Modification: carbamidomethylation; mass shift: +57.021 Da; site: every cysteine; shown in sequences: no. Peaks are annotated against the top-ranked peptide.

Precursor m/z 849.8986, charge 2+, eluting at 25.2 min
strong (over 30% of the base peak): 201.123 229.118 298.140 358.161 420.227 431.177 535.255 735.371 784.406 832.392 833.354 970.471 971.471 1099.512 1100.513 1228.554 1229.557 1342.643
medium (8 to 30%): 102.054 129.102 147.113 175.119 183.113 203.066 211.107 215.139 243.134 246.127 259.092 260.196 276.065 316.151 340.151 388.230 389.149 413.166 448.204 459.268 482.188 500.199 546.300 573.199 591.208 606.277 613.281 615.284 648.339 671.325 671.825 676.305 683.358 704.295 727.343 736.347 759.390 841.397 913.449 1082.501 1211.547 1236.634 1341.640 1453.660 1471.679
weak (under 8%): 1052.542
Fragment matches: 175.119: y1; 388.230: y4; 459.268: y5; 546.300: y6; 683.358: y7; 784.406: y8; 913.449: y9; 970.471: y10; 1099.512: y11; 1228.554: y12; 1341.640: y13; 671.325: y13^2; 229.118: b2; 358.161: b3; 1453.660: y14-17; 211.107: b2-18; 340.151: b3-18; 102.054: a1; 201.123: a2
Top candidate: EVEIEEGETHSAGGVR - 99%
Chemical formula: C69H111N21O29
Error: -1.8 ppm
Matched intensity: 31%
Cleavages seen: 12 of 15
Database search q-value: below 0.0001
From protein: Uncharacterized protein (TGME49_250820, A0A125YIE5)
Residues the ladder does not order: E1-V2, G13-V15

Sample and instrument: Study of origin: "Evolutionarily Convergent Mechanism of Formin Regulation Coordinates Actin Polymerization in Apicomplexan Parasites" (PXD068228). Taxon: Toxoplasma gondii ME49. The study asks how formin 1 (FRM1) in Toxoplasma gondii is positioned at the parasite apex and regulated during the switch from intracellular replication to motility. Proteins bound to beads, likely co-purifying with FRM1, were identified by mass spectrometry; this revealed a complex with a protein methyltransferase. Conditions of this sample: strain: ME49; extract: in-gel tryptic digest. Proteins were proteolysed with trypsin. Which instrument? Orbitrap Eclipse.